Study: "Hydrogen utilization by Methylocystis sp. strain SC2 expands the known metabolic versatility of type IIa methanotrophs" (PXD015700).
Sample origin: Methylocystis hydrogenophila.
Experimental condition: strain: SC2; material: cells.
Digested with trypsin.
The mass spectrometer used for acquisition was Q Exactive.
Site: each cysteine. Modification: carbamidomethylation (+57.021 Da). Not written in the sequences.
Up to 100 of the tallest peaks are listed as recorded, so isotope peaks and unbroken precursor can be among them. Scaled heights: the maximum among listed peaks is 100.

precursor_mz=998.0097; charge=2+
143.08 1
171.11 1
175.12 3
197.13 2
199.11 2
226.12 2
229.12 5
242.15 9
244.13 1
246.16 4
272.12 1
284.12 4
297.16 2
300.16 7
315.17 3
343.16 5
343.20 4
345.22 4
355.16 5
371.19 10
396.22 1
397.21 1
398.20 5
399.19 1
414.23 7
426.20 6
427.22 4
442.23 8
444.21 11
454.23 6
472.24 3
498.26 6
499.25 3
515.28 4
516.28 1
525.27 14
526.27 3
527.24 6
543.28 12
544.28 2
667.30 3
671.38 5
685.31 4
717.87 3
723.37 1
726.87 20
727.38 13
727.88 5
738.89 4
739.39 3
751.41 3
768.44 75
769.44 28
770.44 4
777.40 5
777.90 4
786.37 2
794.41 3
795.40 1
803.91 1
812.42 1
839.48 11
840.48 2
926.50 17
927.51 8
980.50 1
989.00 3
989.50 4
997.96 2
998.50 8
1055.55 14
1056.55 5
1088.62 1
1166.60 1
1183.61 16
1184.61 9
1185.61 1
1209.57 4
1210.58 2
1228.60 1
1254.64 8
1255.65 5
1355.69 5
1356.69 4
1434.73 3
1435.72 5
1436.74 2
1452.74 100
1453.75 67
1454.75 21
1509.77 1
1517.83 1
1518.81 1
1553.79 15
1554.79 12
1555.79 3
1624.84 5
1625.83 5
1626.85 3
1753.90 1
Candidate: AAVEATPTAQESAPPTQVAR, 0.99
Calculated monoisotopic mass: 1994.0069 Da; Precursor error: -1.0 ppm; Share of listed intensity explained: 86%; Bond coverage: 16 of 19; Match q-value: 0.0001; Neutral mass: 1994.005 Da
Fragment matches:
143.08 b2+
171.11 internal AV
175.12 y1+
199.11 internal TP
229.12 internal VE
242.15 b3+
246.16 y2+
300.16 internal AVE
343.20 a4+
345.22 y3+
371.19 b4+
398.20 internal PTAQ
399.19 internal EATP
414.23 a5+
442.23 b5+
515.28 a6+
516.28 a6+ isotope
525.27 b6-H2O+
526.27 b6-H2O+ isotope
527.24 internal PTAQE
543.28 b6+
544.28 b6+ isotope
671.38 y6+
717.87 y14-H2O++
723.37 b8-H2O+
726.87 y14++
727.38 y14++ isotope
727.88 y14++ 2nd isotope
751.41 y7-NH3+
768.44 y7+
769.44 y7+ isotope
770.44 y7+ 2nd isotope
777.40 y15++
777.90 y15++ isotope
794.41 b9-H2O+
803.91 y16-H2O++
812.42 b9+
839.48 y8+
840.48 y8+ isotope
926.50 y9+
927.51 y9+ isotope
989.00 prec-H2O++
989.50 prec-NH3++
1055.55 y10+
1056.55 y10+ isotope
1183.61 y11+
1184.61 y11+ isotope
1185.61 y11+ 2nd isotope
1209.57 b13-H2O+
1210.58 b13-H2O+ isotope
1254.64 y12+
1255.65 y12+ isotope
1355.69 y13+
1356.69 y13+ isotope
1434.73 y14-H2O+
1435.72 y14-NH3+
1452.74 y14+
1453.75 y14+ isotope
1454.75 y14+ 2nd isotope
1553.79 y15+
1554.79 y15+ isotope
1555.79 y15+ 2nd isotope
1624.84 y16+
1625.83 y16+ isotope